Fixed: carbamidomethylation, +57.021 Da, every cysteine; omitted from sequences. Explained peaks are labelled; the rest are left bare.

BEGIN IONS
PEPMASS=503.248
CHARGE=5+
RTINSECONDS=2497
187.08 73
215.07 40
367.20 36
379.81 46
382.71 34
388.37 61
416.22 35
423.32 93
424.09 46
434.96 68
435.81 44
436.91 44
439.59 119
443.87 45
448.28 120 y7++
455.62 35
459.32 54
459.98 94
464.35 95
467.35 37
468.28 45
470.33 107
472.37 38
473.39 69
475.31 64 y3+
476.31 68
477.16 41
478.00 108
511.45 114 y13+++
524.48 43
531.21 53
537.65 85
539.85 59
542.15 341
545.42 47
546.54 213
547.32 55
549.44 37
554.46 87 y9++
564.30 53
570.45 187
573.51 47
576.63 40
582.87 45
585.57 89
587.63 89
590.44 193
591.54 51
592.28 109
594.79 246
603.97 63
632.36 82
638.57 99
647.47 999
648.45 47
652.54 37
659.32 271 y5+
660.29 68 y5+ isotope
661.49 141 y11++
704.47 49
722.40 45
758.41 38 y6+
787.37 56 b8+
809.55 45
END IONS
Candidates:
1) M[Oxidation]SIASSHGGHPLDVPDHVIAYHR (very high)
Matched intensity: 16%

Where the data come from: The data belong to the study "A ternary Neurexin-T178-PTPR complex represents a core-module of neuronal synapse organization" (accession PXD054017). The study's record names Mus musculus and Rattus norvegicus. Conditions of this sample: material: brain membrane fraction; treatment: affinity purification with anti-NRX1A; method: Orbitrap Elite, CID top10. Protease: trypsin. Fragmentation | CID. Fragment tolerance: 0.5 m/z.